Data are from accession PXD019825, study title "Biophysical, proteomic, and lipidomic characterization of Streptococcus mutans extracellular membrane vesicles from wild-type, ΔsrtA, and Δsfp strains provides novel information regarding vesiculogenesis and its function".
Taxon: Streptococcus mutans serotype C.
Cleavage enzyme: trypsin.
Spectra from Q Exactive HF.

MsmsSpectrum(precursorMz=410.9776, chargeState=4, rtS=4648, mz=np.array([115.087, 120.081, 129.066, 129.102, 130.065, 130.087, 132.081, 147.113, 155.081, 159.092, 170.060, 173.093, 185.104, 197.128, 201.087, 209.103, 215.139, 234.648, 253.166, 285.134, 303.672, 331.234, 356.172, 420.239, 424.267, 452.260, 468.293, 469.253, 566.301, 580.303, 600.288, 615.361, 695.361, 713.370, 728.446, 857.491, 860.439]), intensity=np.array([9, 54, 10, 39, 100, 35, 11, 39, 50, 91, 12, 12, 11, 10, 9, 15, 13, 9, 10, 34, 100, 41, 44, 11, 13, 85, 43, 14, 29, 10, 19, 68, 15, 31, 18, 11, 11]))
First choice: EALRWGAEIFHALK
ID confidence: almost certain
Modified residues: none; Monoisotopic mass: 1639.8835 Da; Share of listed intensity explained: 64%; Cleavages seen: 8 of 13; Species: Streptococcus mutans; Neutral mass: 1639.881 Da; Residues whose order the peaks leave open: E1-A2, L3-G6, A12-L13
Fragment assignments: immonium F = 120.081; int GA = 129.066; y1-H2O = 129.102; y1-NH3 = 130.087; y1 = 147.113; immonium W = 159.092; a2 = 173.093; b2 = 201.087; int HA = 209.103; y4++ = 234.648; int FH = 285.134; y3 = 331.234; int FHA = 356.172; y7-H2O++ = 420.239; b4-H2O = 452.260; y4 = 468.293; int IFHA = 469.253; y5 = 615.361; b6-H2O = 695.361; b6 = 713.370; y6 = 728.446; y7 = 857.491